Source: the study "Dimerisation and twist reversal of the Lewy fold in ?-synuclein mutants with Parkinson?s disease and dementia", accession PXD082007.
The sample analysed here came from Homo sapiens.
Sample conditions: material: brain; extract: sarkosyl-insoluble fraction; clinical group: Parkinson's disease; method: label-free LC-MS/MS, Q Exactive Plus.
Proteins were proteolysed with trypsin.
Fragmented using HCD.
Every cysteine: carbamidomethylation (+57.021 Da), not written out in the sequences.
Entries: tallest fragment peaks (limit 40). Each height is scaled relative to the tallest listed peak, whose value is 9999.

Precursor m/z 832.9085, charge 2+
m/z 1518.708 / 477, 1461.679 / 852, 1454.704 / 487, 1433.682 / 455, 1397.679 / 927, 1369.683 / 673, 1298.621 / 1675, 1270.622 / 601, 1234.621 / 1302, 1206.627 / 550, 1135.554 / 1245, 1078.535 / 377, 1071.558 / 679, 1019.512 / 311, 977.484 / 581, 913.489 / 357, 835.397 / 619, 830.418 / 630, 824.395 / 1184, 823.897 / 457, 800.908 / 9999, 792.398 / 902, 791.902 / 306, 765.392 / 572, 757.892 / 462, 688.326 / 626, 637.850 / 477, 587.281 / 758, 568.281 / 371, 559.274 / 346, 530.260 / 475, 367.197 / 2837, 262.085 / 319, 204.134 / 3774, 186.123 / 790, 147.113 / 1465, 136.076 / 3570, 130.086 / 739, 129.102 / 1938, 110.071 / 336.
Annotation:
y1 +K: 147.11
y2 +G: 204.13
y3 +Y: 367.20
y4 +Y: 530.26
y5 +G: 587.28
y6 +T: 688.33
y7 +F: 835.40
y9 +AI: 1019.51
y11++ +VR: 637.85
b2 +NM[Oxidation]: 262.09
b7: 830.42
b8 +F: 977.48
b9 +T: 1078.54
b10 +G: 1135.55
b10++: 568.28
b11 +Y: 1298.62
b12 +Y: 1461.68
b13 +G: 1518.71
y1-H2O: 129.10
y1-NH3: 130.09
y2-H2O: 186.12
b8-CH4SO: 913.49
b10-CH4SO: 1071.56
b10-H2O++: 559.27
b11-CH4SO: 1234.62
b12-CH4SO: 1397.68
b13-CH4SO: 1454.70
a11: 1270.62
a12: 1433.68
prec-CH4SO++: 800.91
prec-H2O++: 823.90
prec-NH3++: 824.40
immonium Y: 136.08
Match: NM[Oxidation]EVRAIFTGYYGK (prob. 99%)
Formula: C75H113N19O22S; Calculated monoisotopic mass: 1663.8028 Da; Share of listed intensity explained: 92%; Backbone bonds with an ion: 10 of 13; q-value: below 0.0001; Protein match: 2',3'-cyclic-nucleotide 3'-phosphodiesterase (CNP, P09543); Organism: Homo sapiens; Observed mass: 1663.802 Da; Order not shown by the fragments: N1-M2, V4-R5, A6-I7